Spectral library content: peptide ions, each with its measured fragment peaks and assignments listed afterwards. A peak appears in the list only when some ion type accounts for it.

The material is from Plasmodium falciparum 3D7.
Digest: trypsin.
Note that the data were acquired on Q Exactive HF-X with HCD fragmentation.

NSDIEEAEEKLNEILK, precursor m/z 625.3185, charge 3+
129.10 100 y1-H2O
202.08 98 b2
260.20 63 y2
317.11 31 b3
330.13 28 internal EEA
593.84 29 y10²⁺
658.35 35 y11²⁺
722.88 48 y12²⁺
729.45 46 y6
836.93 48 y14²⁺
986.59 28 y8
Reliability: 0.99

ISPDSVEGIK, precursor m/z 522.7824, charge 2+
84.05 7 Imm-E-H2O
84.08 22 Imm-K-NH3
86.10 100 Imm-L/I
129.10 37 y1-H2O
147.11 21 y1
173.13 31 a2
201.12 26 b2
213.09 9 internal PD
260.20 5 y2
300.12 4 internal SPD
317.22 8 y3
422.73 45 y8²⁺
446.26 5 y4
545.33 3 y5
632.36 17 y6
747.39 20 y7
844.44 26 y8
931.47 6 y9
Reliability: 0.99

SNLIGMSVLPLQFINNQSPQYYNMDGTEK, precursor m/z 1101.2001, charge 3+
226.12 16 internal PQ
258.15 9 y2-H2O
287.17 9 a3
315.17 68 b3
339.20 37 internal PLQ
428.25 11 b4
434.23 28 y4
486.27 18 internal PLQF
549.25 25 y5
599.28 12 b6-NH3
616.32 13 b6
673.29 14 y11²⁺
680.29 15 y6
784.41 14 b8-H2O
794.33 30 y7
802.41 14 b8
897.47 10 b9-H2O
915.49 13 b9
957.39 32 y8
1120.46 20 y9
1194.06 12 y20²⁺
1250.59 9 y21²⁺
1328.55 8 y11-NH3
1345.58 100 y11
1432.62 49 y12
1543.67 10 y13-NH3
1674.71 9 y14
1771.74 9 y15-NH3
1788.73 22 y15
1901.84 10 y16
Reliability: 0.99

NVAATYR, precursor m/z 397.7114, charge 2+
72.08 97 Imm-V
74.06 5 Imm-T
186.12 100 a2
214.12 23 b2
321.16 7 y2-NH3
422.20 3 y3-NH3
439.23 7 y3
510.27 16 y4
581.31 72 y5
680.38 2 y6
Reliability: 0.98

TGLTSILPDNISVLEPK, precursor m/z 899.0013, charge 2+
129.10 13 y1-H2O
147.11 4 y1
159.08 9 b2
171.08 4 internal TS-H2O
189.09 4 internal TS
215.14 13 internal LT
244.17 25 y2
254.15 8 b3-H2O
272.16 22 b3
284.16 20 internal LTS-H2O
302.17 8 internal LTS
327.13 10 internal PDN
355.20 21 b4-H2O
373.21 18 b4
440.21 13 internal LPDN
442.23 18 b5-H2O
486.29 10 y4
545.33 9 a6
555.32 33 b6-H2O
573.33 11 b6
626.32 5 internal PDNISV
668.40 8 b7-H2O
672.39 9 y6
1014.54 3 y9
1094.57 3 y10-NH3
1111.60 100 y10
1224.69 43 y11
1424.79 11 b14
Reliability: 0.99